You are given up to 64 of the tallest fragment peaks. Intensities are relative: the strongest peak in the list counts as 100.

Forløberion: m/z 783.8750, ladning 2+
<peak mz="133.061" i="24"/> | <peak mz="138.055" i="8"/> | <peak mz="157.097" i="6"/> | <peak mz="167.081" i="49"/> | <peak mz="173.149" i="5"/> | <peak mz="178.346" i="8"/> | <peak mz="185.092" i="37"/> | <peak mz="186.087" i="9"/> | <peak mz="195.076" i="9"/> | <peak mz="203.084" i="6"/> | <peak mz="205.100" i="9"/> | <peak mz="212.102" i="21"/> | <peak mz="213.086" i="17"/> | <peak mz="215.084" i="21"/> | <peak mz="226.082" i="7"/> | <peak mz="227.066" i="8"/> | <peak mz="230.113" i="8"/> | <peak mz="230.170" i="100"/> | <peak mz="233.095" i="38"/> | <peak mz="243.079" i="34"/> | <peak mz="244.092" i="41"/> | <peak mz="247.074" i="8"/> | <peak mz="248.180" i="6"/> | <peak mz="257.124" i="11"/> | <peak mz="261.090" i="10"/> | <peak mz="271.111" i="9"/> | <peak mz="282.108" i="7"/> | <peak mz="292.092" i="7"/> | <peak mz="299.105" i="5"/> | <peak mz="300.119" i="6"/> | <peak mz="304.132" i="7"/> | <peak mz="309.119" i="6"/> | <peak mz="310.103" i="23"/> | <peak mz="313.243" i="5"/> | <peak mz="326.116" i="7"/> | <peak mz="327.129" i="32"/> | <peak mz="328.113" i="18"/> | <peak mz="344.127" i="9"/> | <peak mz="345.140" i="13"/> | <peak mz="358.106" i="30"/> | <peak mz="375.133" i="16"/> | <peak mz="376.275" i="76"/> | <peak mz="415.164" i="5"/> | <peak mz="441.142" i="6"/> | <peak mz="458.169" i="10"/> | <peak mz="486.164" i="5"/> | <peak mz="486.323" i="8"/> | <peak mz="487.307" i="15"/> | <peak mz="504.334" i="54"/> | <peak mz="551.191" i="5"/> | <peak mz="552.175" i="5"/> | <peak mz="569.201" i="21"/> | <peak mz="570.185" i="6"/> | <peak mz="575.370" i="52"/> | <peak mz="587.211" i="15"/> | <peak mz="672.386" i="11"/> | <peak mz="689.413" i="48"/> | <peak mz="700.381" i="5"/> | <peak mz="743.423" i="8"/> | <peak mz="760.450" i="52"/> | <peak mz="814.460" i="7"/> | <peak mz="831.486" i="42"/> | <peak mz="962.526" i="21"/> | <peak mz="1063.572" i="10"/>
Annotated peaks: 376.275: y1, 504.334: y2, 575.370: y3, 689.413: y4, 760.450: y5, 831.486: y6, 962.526: y7, 1063.572: y8, 261.090: b2, 486.323: y2-H2O, 487.307: y2-NH3, 672.386: y4-NH3, 743.423: y5-NH3, 814.460: y6-NH3, 243.079: b2-H2O, 358.106: b3-H2O, 486.164: b4-H2O, 587.211: b5-H2O, 233.095: a2, 186.087: int AN, 203.084: int MA, 212.102: int QT-H2O, 230.113: int QT, 244.092: int DQ, 247.074: int MD, 257.124: int AAN, 304.132: int TMA, 327.129: int DQT-H2O, 345.140: int DQT, 375.133: int MDQ, 230.170: cleaved tag
Suggested sequence: EMDQTMAANAQK[TMT6plex]
Reliability: confident, 99%
Mods: a TMT 6/10/11-plex tag on K12
Monoisotopic mass: 1565.7381 Da
Error: -1.7 ppm
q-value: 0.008
Neutral mass: 1565.735 Da
Residues whose order the peaks leave open: E1-M2, D3-Q4

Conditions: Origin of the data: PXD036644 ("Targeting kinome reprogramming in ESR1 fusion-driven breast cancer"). Organisms in this study: Homo sapiens and Mus musculus. Protease: trypsin. Instrument: LTQ Orbitrap; fragmentation: HCD.